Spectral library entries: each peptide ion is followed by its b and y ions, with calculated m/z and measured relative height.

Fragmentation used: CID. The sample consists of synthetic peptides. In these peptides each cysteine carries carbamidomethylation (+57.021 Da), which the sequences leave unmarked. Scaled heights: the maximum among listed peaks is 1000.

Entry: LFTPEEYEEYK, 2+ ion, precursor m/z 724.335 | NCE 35
BEGIN PEAKS
    261.160 115 "b2"
    310.176 55 "y2"
    362.207 234 "b3"
    430.687 1 "y6++"
    439.219 18 "y3"
    459.260 1 "b4"
    495.209 2 "y7++"
    543.735 212 "y8++"
    568.261 19 "y4"
    588.303 7 "b5"
    594.259 643 "y9++"
    667.793 17 "y10++"
    731.325 38 "y5"
    860.367 50 "y6"
    880.409 10 "b7"
    989.410 52 "y7"
    1009.451 12 "b8"
    1086.463 1000 "y8"
    1138.494 28 "b9"
    1187.510 514 "y9"
    1301.557 16 "b10"
    1334.579 15 "y10"
END PEAKS

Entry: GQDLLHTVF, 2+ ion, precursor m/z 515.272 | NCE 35
BEGIN PEAKS
    166.086 412 "y1"
    186.087 83 "b2"
    252.134 2 "y4++"
    265.155 36 "y2"
    301.114 78 "b3"
    365.218 8 "y6++"
    366.202 43 "y3"
    383.198 10 "b7++"
    414.198 96 "b4"
    422.732 19 "y7++"
    432.732 753 "b8++"
    503.261 215 "y4"
    527.282 61 "b5"
    616.345 161 "y5"
    664.341 76 "b6"
    729.429 107 "y6"
    765.389 78 "b7"
    844.456 332 "y7"
    864.457 1000 "b8"
END PEAKS

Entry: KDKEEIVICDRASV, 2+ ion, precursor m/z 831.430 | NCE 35
BEGIN PEAKS
    244.129 26 "b2"
    276.155 13 "y3"
    372.224 106 "b3"
    432.257 286 "y4"
    460.237 11 "y8++"
    478.277 11 "b8++"
    501.267 70 "b4"
    547.283 168 "y5"
    558.292 27 "b9++"
    581.300 31 "y10++"
    630.309 208 "b5"
    693.856 231 "b11++"
    707.314 783 "y6"
    709.869 791 "y12++"
    729.375 303 "b12++"
    743.393 578 "b6"
    767.383 989 "y13++"
    772.891 589 "b13++"
    820.398 714 "y7"
    842.462 262 "b7"
    919.467 1000 "y8"
    955.546 406 "b8"
    1032.551 545 "y9"
    1115.577 82 "b9"
    1161.593 479 "y10"
    1230.604 192 "b10"
    1290.636 312 "y11"
    1386.705 16 "b11"
    1418.731 129 "y12"
    1457.742 4 "b12"
    1533.758 78 "y13"
    1544.774 24 "b13"
END PEAKS

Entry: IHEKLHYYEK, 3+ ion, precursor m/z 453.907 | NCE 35
BEGIN PEAKS
    147.113 78 "y1"
    190.600 25 "b3++"
    251.150 629 "b2"
    276.155 23 "y2"
    301.645 17 "y4++"
    311.190 30 "b5++"
    370.174 124 "y5++"
    379.719 272 "b6++"
    380.193 272 "b3"
    426.716 35 "y6++"
    439.219 114 "y3"
    461.251 27 "b7++"
    490.764 125 "y7++"
    508.288 108 "b4"
    542.782 108 "b8++"
    555.285 898 "y8++"
    602.282 267 "y4"
    607.304 839 "b9++"
    621.372 25 "b5"
    623.814 1000 "y9++"
    739.341 60 "y5"
    758.431 20 "b6"
    852.425 58 "y6"
    921.494 6 "b7"
    980.520 18 "y7"
    1084.557 1 "b8"
    1109.563 7 "y8"
END PEAKS